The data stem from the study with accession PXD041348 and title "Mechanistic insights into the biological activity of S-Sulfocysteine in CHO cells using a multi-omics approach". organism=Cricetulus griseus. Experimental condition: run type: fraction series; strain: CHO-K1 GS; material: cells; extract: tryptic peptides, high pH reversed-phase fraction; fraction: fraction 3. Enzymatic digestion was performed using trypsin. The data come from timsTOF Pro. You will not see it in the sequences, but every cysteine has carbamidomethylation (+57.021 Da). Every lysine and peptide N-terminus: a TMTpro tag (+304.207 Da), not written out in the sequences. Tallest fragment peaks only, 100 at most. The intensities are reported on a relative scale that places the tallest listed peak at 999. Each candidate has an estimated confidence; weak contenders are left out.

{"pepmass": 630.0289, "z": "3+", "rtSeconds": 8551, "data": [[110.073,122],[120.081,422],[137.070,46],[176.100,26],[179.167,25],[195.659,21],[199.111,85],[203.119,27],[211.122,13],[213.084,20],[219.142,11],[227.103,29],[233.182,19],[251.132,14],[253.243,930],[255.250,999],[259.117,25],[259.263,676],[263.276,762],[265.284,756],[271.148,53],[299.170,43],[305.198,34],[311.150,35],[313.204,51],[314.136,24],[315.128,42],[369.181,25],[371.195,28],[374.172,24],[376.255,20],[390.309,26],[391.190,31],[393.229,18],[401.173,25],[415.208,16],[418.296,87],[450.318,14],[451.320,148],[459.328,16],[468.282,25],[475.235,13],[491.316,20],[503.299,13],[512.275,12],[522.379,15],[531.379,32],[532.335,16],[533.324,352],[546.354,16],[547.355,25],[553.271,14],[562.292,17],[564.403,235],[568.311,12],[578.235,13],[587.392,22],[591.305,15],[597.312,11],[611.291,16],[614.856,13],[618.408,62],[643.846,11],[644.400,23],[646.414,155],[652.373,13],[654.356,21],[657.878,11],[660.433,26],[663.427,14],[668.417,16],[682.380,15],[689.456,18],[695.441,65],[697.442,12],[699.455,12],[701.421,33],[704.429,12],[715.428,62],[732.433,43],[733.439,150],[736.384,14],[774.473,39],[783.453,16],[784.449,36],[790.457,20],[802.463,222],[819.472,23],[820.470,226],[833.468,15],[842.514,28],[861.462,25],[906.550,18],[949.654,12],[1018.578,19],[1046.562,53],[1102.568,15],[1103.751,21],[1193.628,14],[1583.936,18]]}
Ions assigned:
120.081  imm. F
533.324  b2
564.403  y2
820.470  b5
802.463  b5-H2O
646.414  b3
733.439  b4
451.320  y1
418.296  b1
695.441  y3
618.408  a3
715.428  b4-H2O
1046.562  b7
842.514  y4
390.309  a1
374.172  int(PEF)
314.136  int(SPE)
1193.628  b8
Peptide: IDISSPEFMIK
Certainty: confident, 99%
Runners-up: none
Formula: C74[13C]14H144N14[15N]4O24S | Monoisotopic mass: 1887.0673 Da | Precursor error: -1.3 ppm | Cleavages seen: 9 of 10 | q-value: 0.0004 | Precursor neutral mass: 1887.065 Da | Specificity: one end was not made by the enzyme | Residues the ladder does not order: P6-E7